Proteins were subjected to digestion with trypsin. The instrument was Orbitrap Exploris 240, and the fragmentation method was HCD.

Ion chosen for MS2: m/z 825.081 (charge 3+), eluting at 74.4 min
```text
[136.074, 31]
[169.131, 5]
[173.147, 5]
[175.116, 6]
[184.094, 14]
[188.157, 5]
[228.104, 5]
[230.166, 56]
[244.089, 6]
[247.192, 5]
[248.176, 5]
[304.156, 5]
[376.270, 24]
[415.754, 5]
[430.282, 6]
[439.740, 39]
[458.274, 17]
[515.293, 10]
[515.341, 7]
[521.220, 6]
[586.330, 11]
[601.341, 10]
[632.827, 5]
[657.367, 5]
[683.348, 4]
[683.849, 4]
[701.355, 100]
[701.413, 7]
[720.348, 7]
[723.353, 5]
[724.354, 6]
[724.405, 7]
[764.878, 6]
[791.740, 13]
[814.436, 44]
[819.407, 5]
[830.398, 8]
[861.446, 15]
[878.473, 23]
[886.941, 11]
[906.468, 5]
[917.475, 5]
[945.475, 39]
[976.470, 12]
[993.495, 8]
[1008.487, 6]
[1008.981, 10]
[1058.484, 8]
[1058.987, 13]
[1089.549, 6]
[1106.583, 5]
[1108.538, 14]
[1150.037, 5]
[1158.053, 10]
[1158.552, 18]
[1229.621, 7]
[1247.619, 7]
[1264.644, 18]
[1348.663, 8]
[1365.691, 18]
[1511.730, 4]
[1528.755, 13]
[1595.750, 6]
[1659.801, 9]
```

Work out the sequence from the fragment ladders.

Precursor m/z 825.081, charge 3+, neutral mass 2472.221 Da.

y series, reading in from the C-terminus, initial value water plus a proton (19.018):
y1 376.270: +357.252 = K(+229.16)
y ion 878.473: +502.203 = a gap of unknown composition
y ion 993.495: +115.022 = D
y ion 1106.583: +113.088 = L/I
y ion 1264.644: +158.061 = perhaps A + S, or G + T (order unknown)
y ion 1365.691: +101.047 = T
y ion 1528.755: +163.064 = Y
y ion 1659.801: +131.046 = M
Final y -> MH+: 813.43 = a gap of unknown composition

The b ladder begins at 1.007 (a proton) and is read from the N-terminus:
b ion 458.274: +457.267 = perhaps D + L/I, or E + V, or M + P, or N + N, after taking off the terminal +229.16 (order unknown)
b ion 515.293: +57.019 = G
b ion 586.330: +71.037 = A
b ion 701.355: +115.025 = D
b ion 814.436: +113.081 = L/I
b ion 945.475: +131.039 = M
b ion 1108.538: +163.063 = Y
b ion 1595.750: +487.212 = a gap of unknown composition

These steps get as far as {457.267}GADLMYT{158.061}LD{502.203}K[TMT6plex], leaving the gaps open. L is written for L/I.

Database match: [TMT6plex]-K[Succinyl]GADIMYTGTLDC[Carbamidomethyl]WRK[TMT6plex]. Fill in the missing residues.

- [TMT6plex]-K[Succinyl]: calculated 457.274, observed 457.267
- GT: calculated 158.069, observed 158.061
- C[Carbamidomethyl]WR: calculated 502.211, observed 502.203
Whole peptide: calculated 2472.255 Da, measured 2472.221.

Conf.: 0.90
Annotation: 376.270 = y1, 878.473 = y4, 439.740 = y4(2+), 993.495 = y5, 1106.583 = y6, 1264.644 = y8, 632.827 = y8(2+), 1365.691 = y9, 683.348 = y9(2+), 1528.755 = y10, 764.878 = y10(2+), 1659.801 = y11, 830.398 = y11(2+), 886.941 = y12(2+), 1008.487 = y15(2+), 458.274 = b1, 515.293 = b2, 586.330 = b3, 701.355 = b4, 814.436 = b5, 945.475 = b6, 1108.538 = b7, 1595.750 = b12, 515.341 = y2-NH3, 701.413 = y3-NH3, 861.446 = y4-NH3, 976.470 = y5-NH3, 1089.549 = y6-NH3, 1247.619 = y8-NH3, 1348.663 = y9-NH3, 1511.730 = y10-NH3, 430.282 = a1, 917.475 = a6, 819.407 = p-NH3(3+), 244.089 = int GAD, 136.074 = Imm-Y, 230.166 = whole tag, 683.849 = y9(2+) isotope, 1008.981 = y15(2+) isotope